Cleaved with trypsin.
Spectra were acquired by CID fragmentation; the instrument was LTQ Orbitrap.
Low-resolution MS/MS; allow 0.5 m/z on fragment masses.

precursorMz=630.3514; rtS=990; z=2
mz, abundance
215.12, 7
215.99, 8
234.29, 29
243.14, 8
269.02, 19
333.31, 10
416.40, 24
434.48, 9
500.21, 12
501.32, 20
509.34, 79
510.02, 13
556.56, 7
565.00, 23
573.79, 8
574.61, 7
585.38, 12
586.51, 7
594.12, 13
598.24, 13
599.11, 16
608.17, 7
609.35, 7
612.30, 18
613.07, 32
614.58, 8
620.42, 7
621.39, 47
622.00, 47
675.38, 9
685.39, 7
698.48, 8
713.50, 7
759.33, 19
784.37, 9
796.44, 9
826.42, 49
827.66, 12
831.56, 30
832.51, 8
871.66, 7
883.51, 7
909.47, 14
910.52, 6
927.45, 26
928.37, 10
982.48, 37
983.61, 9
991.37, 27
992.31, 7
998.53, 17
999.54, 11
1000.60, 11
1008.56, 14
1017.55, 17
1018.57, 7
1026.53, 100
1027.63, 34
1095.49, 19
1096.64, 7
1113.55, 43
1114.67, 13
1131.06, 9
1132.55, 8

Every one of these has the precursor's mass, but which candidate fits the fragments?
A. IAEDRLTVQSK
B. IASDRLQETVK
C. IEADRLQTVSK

The answer is C. Compare the matched b and y ions: 9 for A, 3 for B and 16 for C.

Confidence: very strong
Explained peaks:
ion	m/z
a2	215.12
b2	243.14
y3	333.31
y7++	416.40
y9++	509.34
y10++	573.79
b5	585.38
precursor-H2O++	621.39
y6	675.38
b6	698.48
b7	826.42
y7	831.56
y7 iso1	832.51
b8-H2O	909.47
b8	927.45
b8 iso1	928.37
a9	998.53
b9-H2O	1008.56
y9	1017.55
y9 iso1	1018.57
b9	1026.53
b9 iso1	1027.63
b10-H2O	1095.49
b10	1113.55
b10 iso1	1114.67